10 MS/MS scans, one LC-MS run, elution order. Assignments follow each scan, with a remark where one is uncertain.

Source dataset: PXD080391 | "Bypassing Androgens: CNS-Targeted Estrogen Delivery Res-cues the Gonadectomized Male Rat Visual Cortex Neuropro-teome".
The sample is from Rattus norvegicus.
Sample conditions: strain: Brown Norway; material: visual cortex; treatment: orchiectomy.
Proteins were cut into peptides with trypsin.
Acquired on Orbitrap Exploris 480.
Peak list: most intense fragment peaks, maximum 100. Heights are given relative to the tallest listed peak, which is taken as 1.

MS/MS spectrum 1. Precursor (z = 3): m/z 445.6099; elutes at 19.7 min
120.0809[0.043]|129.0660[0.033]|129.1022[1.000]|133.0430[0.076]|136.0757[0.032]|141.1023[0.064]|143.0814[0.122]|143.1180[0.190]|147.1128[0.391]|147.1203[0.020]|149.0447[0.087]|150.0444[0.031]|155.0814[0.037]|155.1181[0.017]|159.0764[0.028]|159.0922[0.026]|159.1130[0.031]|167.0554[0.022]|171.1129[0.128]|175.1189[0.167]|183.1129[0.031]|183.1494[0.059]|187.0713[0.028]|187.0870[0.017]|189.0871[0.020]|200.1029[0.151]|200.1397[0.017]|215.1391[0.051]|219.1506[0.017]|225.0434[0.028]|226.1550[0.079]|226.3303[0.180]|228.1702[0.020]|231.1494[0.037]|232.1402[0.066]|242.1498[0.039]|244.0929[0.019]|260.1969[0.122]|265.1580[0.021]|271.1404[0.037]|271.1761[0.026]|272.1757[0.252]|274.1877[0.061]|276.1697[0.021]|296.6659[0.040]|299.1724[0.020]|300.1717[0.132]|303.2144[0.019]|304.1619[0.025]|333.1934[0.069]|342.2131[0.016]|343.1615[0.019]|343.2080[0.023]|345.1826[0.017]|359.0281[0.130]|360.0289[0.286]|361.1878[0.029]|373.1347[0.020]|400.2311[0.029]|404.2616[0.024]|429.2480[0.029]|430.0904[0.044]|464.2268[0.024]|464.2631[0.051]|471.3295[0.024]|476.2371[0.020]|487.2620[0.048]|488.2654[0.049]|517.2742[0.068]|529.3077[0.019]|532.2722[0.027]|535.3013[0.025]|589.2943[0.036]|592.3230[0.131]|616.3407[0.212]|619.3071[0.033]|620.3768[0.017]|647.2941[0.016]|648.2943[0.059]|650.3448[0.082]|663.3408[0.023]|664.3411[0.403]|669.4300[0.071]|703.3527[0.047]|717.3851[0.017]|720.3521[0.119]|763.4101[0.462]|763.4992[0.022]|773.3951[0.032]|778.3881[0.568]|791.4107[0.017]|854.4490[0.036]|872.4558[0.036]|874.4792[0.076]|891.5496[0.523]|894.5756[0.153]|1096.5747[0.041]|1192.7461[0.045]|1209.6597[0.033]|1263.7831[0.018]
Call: AAGAAVPKPTPVKK
Reliability: 90%
Backbone bonds with an ion: 8 of 13 | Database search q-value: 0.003 | Protein's organism: Rattus norvegicus | Observed mass: 1333.808 Da
Ions assigned:
147.1128  y1 +K
471.3295  y4 +PVK
669.4300  y6 +PT
894.5756  y8 +PK
1192.7461  y12
1263.7831  y13 +A
143.0814  b2 +AA
200.1029  b3 +G
271.1404  b4 +A
129.1022  y1-H2O

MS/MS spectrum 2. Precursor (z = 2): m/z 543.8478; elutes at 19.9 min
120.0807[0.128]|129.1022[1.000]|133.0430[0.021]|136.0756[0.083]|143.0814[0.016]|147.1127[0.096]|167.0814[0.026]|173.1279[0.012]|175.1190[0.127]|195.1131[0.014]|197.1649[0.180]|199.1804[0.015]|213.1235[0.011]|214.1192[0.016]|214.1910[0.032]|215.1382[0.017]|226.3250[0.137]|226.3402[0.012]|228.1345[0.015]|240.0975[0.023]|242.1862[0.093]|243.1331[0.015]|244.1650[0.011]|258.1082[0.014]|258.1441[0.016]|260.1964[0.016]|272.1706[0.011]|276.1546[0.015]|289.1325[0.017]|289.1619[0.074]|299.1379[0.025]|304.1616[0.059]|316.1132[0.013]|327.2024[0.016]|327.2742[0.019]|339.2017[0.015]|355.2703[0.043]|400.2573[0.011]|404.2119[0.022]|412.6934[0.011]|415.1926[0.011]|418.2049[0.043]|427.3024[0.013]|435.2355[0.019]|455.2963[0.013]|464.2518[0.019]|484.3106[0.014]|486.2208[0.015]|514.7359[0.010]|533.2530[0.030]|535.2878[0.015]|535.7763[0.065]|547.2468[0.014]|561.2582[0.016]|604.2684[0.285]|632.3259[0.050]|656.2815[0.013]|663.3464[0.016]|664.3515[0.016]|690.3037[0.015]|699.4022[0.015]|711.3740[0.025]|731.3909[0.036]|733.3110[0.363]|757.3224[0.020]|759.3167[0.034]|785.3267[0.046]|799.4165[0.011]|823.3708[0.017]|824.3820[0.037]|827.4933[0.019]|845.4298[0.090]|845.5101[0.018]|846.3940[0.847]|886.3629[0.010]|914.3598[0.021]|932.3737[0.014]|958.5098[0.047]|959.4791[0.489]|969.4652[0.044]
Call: KLGSKDVVIK
Reliability: 45%
Other candidates: other (55%)
Observed mass: 1085.681 Da
Ions assigned:
147.1127  y1 +K
260.1964  y2 +I
845.5101  y8
242.1862  b2 +KL
827.4933  b8
129.1022  y1-H2O
214.1910  a2
Likely interfering peptide: KLLEGEENR/2 at m/z 544.29, with y1 175.1190, y2 289.1619, b3 355.2703, y3 418.2049, b4 484.3106, y4 547.2468, y5 604.2684, y6 733.3110, b7 799.4165, y7 846.3940, y8 959.4791

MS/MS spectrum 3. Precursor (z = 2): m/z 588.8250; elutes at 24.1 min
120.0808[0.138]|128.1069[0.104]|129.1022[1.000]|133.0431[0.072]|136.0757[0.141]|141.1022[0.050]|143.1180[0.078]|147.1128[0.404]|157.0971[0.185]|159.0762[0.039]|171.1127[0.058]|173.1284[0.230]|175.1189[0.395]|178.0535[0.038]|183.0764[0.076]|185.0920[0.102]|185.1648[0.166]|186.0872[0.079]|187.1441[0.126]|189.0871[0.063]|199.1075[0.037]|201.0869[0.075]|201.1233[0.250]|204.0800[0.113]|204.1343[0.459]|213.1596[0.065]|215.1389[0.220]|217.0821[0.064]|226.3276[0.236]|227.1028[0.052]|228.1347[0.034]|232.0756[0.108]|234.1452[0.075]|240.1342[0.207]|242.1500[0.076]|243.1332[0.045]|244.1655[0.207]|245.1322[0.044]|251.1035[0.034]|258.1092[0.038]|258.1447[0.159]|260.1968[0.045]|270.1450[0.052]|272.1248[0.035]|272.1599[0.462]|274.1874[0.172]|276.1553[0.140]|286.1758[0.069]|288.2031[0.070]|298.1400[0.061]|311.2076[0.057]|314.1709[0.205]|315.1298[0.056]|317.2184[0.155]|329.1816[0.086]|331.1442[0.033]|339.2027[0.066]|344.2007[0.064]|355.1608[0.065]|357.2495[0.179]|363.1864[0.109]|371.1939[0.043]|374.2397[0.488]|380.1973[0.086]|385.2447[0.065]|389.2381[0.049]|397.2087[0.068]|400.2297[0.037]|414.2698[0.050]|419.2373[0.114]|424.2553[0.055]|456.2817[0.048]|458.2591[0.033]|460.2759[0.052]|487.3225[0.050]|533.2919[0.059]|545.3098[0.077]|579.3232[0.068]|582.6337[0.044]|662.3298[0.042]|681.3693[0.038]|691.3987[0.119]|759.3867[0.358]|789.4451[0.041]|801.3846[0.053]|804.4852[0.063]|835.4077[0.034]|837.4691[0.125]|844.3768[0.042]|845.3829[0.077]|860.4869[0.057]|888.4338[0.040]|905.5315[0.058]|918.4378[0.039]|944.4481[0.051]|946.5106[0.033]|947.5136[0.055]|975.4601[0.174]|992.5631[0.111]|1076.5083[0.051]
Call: SPSTISLKESK
Reliability: 90%
Backbone bonds with an ion: 8 of 10 | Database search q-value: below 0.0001 | Protein's organism: Rattus norvegicus | Observed mass: 1175.635 Da
Ions assigned:
147.1128  y1 +K
234.1452  y2 +S
363.1864  y3 +E
691.3987  y6 +SLK
804.4852  y7 +I
905.5315  y8 +T
992.5631  y9 +S
545.3098  y10²⁺ +P
185.0920  b2 +SP
272.1248  b3 +S
129.1022  y1-H2O
355.1608  b4-H2O
157.0971  a2

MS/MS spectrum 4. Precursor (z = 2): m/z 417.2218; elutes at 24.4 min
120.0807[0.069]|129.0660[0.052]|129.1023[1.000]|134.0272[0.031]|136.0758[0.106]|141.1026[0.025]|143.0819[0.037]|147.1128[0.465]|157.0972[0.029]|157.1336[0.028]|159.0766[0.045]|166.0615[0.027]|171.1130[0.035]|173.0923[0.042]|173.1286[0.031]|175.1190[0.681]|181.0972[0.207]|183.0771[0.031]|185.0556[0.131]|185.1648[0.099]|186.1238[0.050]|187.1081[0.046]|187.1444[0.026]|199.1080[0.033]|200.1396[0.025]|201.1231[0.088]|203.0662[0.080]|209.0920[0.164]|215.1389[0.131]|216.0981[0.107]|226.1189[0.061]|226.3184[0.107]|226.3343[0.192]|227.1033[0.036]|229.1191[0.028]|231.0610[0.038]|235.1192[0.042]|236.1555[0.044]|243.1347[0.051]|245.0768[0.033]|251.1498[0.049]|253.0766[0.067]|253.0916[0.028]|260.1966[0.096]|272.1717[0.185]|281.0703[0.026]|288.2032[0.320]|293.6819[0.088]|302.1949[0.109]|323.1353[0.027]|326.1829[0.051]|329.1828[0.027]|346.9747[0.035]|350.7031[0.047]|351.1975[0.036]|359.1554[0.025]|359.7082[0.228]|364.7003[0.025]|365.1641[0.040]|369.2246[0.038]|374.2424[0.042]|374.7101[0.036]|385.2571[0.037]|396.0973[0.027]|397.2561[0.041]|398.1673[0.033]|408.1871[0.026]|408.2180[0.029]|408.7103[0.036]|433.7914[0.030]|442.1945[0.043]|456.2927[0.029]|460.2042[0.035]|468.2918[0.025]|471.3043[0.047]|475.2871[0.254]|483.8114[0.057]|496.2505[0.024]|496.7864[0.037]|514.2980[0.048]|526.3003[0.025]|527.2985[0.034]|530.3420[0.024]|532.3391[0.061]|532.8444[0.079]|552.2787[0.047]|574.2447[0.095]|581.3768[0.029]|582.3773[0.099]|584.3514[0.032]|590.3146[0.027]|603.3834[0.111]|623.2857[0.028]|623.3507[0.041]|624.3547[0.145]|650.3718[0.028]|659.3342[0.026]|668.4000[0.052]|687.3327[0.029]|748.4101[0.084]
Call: KDDTLGGK
Reliability: 90%
Backbone bonds with an ion: 4 of 7 | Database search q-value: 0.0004 | Protein's organism: Rattus norvegicus | Observed mass: 832.429 Da
Ions assigned:
147.1128  y1 +K
374.2424  y4 +LGG
475.2871  y5 +T
590.3146  y6 +D
359.1554  b3 +KDD
460.2042  b4 +T
687.3327  b7 +LGG
129.1023  y1-H2O
186.1238  y2-H2O
187.1081  y2-NH3
226.1189  b2-H2O
227.1033  b2-NH3
442.1945  b4-H2O
659.3342  a7
408.2180  precursor-H2O²⁺
408.7103  precursor-NH3²⁺

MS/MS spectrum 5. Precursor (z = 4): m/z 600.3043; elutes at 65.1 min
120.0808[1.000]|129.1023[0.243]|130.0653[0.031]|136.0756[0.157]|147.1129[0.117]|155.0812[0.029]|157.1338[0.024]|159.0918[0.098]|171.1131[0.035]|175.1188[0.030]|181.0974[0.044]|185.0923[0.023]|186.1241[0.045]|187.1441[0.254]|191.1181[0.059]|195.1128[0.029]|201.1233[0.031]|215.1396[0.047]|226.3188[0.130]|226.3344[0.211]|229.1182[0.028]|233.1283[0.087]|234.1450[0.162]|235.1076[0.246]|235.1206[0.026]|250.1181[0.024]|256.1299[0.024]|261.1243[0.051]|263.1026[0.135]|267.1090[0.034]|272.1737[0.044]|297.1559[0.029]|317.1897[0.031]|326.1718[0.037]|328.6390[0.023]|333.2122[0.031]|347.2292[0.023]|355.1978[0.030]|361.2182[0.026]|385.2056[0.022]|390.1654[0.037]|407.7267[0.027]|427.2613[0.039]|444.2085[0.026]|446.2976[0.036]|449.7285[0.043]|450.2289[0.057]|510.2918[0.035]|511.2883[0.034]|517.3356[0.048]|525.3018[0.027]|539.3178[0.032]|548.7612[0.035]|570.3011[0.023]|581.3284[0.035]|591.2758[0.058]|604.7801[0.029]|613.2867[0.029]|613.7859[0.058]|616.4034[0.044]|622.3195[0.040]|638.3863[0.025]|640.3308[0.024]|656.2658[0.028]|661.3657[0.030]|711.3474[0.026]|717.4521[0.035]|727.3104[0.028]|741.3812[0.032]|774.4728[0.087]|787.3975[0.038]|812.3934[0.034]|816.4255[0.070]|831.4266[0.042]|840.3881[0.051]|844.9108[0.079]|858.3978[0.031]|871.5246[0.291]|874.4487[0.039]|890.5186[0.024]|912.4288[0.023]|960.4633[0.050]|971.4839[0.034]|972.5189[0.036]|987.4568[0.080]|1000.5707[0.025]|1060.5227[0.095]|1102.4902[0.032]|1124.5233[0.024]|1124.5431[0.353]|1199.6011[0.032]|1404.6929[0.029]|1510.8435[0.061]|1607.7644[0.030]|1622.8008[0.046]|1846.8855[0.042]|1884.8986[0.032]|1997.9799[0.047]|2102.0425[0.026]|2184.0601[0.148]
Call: TLWLFDINRDPEERHDVSR
Reliability: 99%
Backbone bonds with an ion: 10 of 18 | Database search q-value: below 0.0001 | Protein's organism: Rattus norvegicus | Observed mass: 2397.188 Da
Ions assigned:
175.1188  y1 +R
361.2182  y3 +VS
385.2056  y6²⁺ +RHD
449.7285  y7²⁺ +E
1124.5431  y9 +PE
1622.8008  y13
1884.8986  y15 +FD
1997.9799  y16 +L
2184.0601  y17 +W
215.1396  b2 +TL
661.3657  b5 +WLF
1060.5227  b17-NH3²⁺
187.1441  a2
1199.6011  precursor²⁺
120.0808  Imm-F
159.0918  Imm-W
Likely interfering peptide: FDPYEHEALFHTPVEGKEPGTVALVSK/5 at m/z 600.31, with y1 147.1129, y2 234.1450, b2 263.1026, y3 333.2122, y4 446.2976, y5 517.3356, y6 616.4034, y7 717.4521, y8 774.4728, y9 871.5246, y10 1000.5707, b9 1102.4902, y15 1510.8435

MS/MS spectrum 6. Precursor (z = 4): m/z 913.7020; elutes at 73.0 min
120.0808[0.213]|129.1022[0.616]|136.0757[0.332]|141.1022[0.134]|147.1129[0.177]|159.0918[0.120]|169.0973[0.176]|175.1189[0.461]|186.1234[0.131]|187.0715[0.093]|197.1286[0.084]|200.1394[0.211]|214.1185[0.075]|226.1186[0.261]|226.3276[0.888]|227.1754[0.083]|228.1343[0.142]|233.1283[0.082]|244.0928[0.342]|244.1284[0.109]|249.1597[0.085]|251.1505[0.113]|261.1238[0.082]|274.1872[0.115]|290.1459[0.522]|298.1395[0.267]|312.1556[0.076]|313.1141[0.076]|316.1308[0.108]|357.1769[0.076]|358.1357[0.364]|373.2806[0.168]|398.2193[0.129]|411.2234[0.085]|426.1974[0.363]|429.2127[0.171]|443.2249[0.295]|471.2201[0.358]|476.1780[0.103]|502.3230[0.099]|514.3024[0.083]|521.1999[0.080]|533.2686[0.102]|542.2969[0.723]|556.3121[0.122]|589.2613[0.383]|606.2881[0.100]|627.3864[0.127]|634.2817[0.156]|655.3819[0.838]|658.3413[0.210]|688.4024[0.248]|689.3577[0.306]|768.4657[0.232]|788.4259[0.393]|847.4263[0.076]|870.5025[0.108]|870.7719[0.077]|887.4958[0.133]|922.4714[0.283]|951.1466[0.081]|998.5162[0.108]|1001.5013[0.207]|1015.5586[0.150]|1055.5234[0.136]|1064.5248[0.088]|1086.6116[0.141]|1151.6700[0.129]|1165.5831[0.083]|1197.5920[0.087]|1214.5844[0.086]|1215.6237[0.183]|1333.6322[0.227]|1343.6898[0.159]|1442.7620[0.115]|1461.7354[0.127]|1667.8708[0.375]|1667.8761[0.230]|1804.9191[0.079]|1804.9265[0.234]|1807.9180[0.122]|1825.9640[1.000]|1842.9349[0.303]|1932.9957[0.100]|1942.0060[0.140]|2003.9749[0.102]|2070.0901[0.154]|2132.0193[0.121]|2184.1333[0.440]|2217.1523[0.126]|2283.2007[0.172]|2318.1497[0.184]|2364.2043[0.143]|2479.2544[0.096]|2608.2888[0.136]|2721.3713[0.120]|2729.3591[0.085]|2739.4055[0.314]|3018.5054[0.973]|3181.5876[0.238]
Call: GGENIYPAELEDFFHKHPQVQEAQVVGVKDDR
Reliability: 99%
Backbone bonds with an ion: 22 of 31 | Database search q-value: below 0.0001 | Observed mass: 3650.779 Da
Ions assigned:
175.1189  y1 +R
290.1459  y2 +D
533.2686  y4 +KD
689.3577  y6 +GV
788.4259  y7 +V
887.4958  y8 +V
1015.5586  y9 +Q
1215.6237  y11 +EA
1343.6898  y12 +Q
1442.7620  y13 +V
1667.8708  y15 +PQ
1804.9265  y16 +H
2070.0901  y18 +HK
2217.1523  y19 +F
2364.2043  y20 +F
2479.2544  y21 +D
2608.2888  y22 +E
2721.3713  y23 +L
3018.5054  y26 +PAE
3181.5876  y27 +Y
244.0928  b3 +GGE
358.1357  b4 +N
471.2201  b5 +I
634.2817  b6 +Y
443.2249  a5
606.2881  a6
298.1395  internal-PAE
357.1769  internal-ENI
411.2234  internal-PAEL
120.0808  Imm-F
136.0757  Imm-Y

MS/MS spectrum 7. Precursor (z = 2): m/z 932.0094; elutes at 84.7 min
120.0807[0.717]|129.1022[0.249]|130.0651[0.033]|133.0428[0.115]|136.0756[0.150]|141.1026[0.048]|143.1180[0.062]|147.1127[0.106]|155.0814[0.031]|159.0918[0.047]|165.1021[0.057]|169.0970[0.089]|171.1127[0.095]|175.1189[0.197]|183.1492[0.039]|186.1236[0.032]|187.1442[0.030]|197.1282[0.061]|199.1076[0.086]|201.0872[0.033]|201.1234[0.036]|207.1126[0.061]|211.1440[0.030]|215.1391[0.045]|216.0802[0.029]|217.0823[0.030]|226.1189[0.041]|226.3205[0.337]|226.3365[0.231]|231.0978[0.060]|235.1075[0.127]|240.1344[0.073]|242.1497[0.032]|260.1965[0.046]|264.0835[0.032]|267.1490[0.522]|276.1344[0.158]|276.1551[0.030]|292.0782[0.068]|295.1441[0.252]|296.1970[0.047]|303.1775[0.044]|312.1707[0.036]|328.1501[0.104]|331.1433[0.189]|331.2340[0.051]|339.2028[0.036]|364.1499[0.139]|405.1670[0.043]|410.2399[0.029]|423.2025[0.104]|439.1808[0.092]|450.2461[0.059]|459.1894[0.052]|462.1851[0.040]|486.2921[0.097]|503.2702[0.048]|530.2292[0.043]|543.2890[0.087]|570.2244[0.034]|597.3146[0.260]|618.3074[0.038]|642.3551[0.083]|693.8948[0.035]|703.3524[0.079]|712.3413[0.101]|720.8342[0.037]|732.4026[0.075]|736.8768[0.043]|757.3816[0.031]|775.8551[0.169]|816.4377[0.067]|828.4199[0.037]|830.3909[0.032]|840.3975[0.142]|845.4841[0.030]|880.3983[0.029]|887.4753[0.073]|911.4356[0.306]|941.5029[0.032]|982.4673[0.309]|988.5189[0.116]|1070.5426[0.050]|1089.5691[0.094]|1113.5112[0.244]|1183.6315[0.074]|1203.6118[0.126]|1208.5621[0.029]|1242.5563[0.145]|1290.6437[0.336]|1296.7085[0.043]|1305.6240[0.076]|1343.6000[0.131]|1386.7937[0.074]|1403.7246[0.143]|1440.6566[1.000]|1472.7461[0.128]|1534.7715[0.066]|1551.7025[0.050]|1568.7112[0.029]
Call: YAELSEEDLKQLLALK
Reliability: 90%
Backbone bonds with an ion: 6 of 15 | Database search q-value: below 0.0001 | Protein's organism: Rattus norvegicus | Observed mass: 1862.004 Da
Ions assigned:
147.1127  y1 +K
260.1965  y2 +L
331.2340  y3 +A
1386.7937  y12
693.8948  y12²⁺
235.1075  b2 +YA
364.1499  b3 +E
129.1022  y1-H2O
207.1126  a2
136.0756  Imm-Y
Likely interfering peptide: FFQPTEMAAQDFFQR/2 at m/z 931.93, with y1 175.1189, b2 295.1441, y2 303.1775, b3 423.2025, y3 450.2461, y4 597.3146, y5 712.3413, y6 840.3975, y7 911.4356, y8 982.4673, y9 1113.5112, y10 1242.5563, y11 1343.6000, y12 1440.6566, y13 1568.7112

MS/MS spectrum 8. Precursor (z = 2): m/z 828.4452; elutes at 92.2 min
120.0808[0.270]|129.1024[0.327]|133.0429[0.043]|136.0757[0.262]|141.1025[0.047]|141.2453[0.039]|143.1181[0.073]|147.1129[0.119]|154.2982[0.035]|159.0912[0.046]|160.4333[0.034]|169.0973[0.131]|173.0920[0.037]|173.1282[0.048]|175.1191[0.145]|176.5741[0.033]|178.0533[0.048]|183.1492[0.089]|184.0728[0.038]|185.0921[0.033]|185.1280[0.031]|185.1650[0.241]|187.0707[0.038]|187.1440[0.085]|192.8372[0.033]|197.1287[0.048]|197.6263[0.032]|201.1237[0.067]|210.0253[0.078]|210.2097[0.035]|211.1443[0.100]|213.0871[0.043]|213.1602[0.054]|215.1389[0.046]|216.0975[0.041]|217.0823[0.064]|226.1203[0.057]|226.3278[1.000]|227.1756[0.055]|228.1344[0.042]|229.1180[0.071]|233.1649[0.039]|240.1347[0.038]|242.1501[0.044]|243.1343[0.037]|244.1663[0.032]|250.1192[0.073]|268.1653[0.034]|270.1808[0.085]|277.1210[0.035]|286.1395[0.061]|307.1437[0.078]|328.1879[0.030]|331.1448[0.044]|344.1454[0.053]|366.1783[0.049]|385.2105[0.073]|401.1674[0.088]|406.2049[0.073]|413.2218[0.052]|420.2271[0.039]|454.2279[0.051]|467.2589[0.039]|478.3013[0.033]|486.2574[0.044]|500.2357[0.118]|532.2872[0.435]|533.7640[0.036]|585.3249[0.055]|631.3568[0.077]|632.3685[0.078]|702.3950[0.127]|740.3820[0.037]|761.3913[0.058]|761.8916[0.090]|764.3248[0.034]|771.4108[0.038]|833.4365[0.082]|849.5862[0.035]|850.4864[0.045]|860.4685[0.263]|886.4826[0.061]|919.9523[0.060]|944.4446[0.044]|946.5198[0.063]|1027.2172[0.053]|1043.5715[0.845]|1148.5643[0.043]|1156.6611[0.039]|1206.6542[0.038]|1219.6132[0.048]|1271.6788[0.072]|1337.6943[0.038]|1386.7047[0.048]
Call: VGLDDLPLMAVPPYR
Reliability: 99%
Backbone bonds with an ion: 10 of 14 | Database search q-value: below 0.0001 | Protein's organism: Rattus norvegicus | Observed mass: 1654.876 Da
Ions assigned:
175.1191  y1 +R
532.2872  y4 +PPY
631.3568  y5 +V
702.3950  y6 +A
833.4365  y7 +M
946.5198  y8 +L
1043.5715  y9 +P
1156.6611  y10 +L
1271.6788  y11 +D
1386.7047  y12 +D
270.1808  b3 +VGL
385.2105  b4 +D
500.2357  b5 +D
129.1024  a2
268.1653  internal-AVP
286.1395  internal-GLD
344.1454  internal-LDD
401.1674  internal-GLDD
413.2218  internal-PLMA
136.0757  Imm-Y

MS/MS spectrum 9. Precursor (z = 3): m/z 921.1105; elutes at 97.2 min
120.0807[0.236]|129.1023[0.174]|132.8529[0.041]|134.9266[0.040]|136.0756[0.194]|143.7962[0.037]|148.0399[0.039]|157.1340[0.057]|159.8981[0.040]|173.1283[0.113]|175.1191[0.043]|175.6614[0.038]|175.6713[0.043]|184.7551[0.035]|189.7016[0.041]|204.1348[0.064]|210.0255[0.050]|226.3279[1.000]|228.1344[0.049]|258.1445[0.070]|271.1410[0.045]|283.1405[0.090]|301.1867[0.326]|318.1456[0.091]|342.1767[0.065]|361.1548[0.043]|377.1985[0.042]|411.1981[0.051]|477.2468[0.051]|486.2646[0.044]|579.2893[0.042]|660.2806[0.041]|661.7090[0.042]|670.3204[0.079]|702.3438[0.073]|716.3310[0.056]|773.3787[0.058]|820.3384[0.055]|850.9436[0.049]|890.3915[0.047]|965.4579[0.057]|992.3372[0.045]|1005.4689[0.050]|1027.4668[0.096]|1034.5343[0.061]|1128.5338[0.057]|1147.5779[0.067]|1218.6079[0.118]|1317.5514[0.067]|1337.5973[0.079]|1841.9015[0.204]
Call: YSQKYPDFGC(+57.02)ALLANLFASEGQPGK
Reliability: 90%
Backbone bonds with an ion: 10 of 24 | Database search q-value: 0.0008 | Observed mass: 2760.310 Da
Ions assigned:
204.1348  y2 +GK
301.1867  y3 +P
486.2646  y5 +GQ
702.3438  y7 +SE
773.3787  y8 +A
1147.5779  y11 +NLF
1218.6079  y12 +A
670.3204  b5
1317.5514  b11
1841.9015  b16
129.1023  y1-H2O
361.1548  b3-H2O
283.1405  internal-GQP
120.0807  Imm-F
136.0756  Imm-Y

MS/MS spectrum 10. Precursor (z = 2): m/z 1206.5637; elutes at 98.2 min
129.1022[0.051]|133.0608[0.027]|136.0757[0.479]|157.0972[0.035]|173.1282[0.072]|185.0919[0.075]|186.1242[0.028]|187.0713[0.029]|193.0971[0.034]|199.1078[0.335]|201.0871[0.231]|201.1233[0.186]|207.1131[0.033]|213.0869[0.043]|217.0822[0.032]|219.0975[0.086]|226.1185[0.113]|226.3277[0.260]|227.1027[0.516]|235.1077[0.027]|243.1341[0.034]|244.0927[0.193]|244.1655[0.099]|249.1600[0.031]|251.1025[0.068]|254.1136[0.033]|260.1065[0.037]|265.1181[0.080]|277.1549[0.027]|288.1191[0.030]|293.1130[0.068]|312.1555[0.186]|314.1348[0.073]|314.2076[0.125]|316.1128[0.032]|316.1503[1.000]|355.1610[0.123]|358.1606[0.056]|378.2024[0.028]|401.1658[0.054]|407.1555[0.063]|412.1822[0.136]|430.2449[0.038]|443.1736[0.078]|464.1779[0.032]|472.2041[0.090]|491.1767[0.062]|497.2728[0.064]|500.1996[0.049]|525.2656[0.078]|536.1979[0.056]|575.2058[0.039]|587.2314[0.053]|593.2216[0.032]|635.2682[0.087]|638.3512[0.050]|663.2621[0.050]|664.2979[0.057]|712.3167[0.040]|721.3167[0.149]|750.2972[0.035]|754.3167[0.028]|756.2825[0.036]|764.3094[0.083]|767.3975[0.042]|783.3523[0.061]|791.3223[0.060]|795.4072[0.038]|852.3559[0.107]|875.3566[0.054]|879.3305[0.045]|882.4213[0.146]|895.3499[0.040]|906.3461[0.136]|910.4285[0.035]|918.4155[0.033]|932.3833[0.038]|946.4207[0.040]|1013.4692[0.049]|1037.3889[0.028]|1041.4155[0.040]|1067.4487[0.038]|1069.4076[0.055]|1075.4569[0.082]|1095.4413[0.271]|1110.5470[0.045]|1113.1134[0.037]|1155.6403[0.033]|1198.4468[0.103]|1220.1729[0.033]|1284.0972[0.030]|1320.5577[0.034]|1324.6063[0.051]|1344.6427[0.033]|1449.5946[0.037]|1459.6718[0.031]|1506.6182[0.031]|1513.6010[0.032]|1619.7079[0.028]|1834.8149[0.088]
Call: SLIYTPDYDSFSLDTYTWPK
Reliability: 90%
Backbone bonds with an ion: 10 of 19 | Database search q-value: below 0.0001 | Observed mass: 2411.113 Da
Ions assigned:
244.1655  y2 +PK
430.2449  y3 +W
795.4072  y6 +TYT
910.4285  y7 +D
1110.5470  y9 +SL
1344.6427  y11 +SF
1459.6718  y12 +D
1834.8149  y15 +PDY
201.1233  b2 +SL
314.2076  b3 +I
129.1022  y1-H2O
173.1282  a2
136.0757  Imm-Y